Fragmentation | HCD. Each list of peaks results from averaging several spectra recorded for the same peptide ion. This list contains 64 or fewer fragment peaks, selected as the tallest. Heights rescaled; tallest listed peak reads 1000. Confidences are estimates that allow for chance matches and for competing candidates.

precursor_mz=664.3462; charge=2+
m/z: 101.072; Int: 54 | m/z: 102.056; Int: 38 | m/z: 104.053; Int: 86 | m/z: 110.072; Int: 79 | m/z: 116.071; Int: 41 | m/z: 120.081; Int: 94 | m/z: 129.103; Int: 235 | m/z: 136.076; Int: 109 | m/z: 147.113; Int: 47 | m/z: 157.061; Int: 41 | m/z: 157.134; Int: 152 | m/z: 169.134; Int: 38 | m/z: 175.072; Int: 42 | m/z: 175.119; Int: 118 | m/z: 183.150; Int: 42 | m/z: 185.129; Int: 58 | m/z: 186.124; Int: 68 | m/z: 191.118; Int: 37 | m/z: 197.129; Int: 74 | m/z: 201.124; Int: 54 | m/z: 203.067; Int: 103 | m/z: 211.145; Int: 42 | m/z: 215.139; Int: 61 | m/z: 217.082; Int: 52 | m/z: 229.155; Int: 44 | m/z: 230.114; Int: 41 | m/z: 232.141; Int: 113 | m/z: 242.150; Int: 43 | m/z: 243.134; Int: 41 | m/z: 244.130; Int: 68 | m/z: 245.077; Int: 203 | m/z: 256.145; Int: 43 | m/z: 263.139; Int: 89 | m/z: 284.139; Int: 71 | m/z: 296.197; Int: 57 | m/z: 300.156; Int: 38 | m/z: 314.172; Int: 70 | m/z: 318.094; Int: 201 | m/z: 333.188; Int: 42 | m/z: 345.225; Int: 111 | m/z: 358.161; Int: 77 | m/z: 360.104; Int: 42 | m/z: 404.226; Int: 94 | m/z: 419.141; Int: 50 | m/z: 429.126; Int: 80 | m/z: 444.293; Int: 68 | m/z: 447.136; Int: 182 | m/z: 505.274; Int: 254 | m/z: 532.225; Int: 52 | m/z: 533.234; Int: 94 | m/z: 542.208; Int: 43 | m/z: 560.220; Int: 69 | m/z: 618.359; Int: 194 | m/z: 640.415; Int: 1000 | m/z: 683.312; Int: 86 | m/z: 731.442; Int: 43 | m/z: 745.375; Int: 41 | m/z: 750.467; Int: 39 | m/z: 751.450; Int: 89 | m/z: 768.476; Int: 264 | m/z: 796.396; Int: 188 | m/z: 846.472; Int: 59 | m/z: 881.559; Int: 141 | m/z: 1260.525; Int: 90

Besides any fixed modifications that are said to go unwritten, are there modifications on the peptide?
None to report.

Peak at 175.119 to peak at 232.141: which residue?
That is a gap of 57.022, so it matches glycine (G) (residue mass 57.021).

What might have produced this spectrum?
SDDELQPVVIGR
Chance of being right: 99%
Not ruled out: n/a

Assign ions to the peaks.
- 640.415: y6
- 768.476: y7
- 245.077: internal-DE
- 318.094: b3
- 447.136: b4
- 881.559: y8
- 175.119: y1
- 232.141: y2
- 345.225: y3
- 203.067: b2
- 751.450: y7-NH3
- 429.126: b4-H2O
- 358.161: internal-DEL
- 197.129: internal-PV
- 560.220: b5
- 444.293: y4
- 215.139: internal-EL-CO
- 296.197: internal-PVV
- 101.072: Imm-Q
- 532.225: a5
- 217.082: internal-DE-CO
- 419.141: a4
- 542.208: b5-H2O
- 242.150: internal-LQ
- 175.072: a2
- 360.104: internal-DDE
- 243.134: internal-EL
- 169.134: internal-PV-CO
- 102.056: Imm-E

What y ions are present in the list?
y1, y2, y3, y4, y6, y7 and y8.

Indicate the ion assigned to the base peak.
m/z 640.415 is y6: the last 6 residues (PVVIGR), charge 1+.